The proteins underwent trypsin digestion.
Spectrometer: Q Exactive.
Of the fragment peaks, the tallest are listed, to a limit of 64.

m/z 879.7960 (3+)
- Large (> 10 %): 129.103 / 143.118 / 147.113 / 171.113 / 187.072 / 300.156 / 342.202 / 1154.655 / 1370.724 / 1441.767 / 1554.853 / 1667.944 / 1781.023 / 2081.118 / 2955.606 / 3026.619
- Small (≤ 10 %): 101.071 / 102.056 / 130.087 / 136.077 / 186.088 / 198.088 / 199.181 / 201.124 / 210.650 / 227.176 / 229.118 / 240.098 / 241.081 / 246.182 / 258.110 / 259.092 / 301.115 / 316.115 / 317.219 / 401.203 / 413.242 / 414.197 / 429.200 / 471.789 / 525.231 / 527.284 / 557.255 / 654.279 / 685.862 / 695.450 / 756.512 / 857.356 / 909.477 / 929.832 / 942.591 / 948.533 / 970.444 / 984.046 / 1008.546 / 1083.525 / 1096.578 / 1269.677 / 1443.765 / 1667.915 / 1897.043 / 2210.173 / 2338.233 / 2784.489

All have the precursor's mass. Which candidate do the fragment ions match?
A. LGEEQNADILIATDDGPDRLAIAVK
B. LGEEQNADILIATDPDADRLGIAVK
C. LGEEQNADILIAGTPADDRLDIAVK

B fits best.

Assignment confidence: confident
Fragment ions: 101.071 -> Q immonium | 102.056 -> E immonium | 129.103 -> y1-H2O | 130.087 -> y1-NH3 | 143.118 -> a2 | 147.113 -> y1 | 171.113 -> b2 | 186.088 -> int. NA | 187.072 -> int. GE | 199.181 -> int. IL-CO | 201.124 -> int. DI-CO | 227.176 -> int. IL | 229.118 -> int. DI | 240.098 -> int. EQ-H2O | 241.081 -> int. EE-H2O | 246.182 -> y2 | 258.110 -> int. EQ | 259.092 -> int. EE | 300.156 -> b3 | 301.115 -> int. NAD | 316.115 -> int. GEE | 317.219 -> y3 | 342.202 -> int. DIL | 401.203 -> a4 | 413.242 -> int. ADIL | 414.197 -> int. NADI | 429.200 -> b4 | 471.789 -> y9++ | 557.255 -> b5 | 654.279 -> b6-NH3 | 685.862 -> y13++ | 756.512 -> y7 | 857.356 -> b8 | 942.591 -> y9 | 948.533 -> y18++ | 970.444 -> b9 | 984.046 -> y19++ | 1083.525 -> b10 | 1096.578 -> y21-NH3++ | 1154.655 -> y11 | 1269.677 -> y12 | 1370.724 -> y13 | 1441.767 -> y14 | 1554.853 -> y15 | 1667.944 -> y16 | 1781.023 -> y17 | 2081.118 -> y20 | 2338.233 -> y22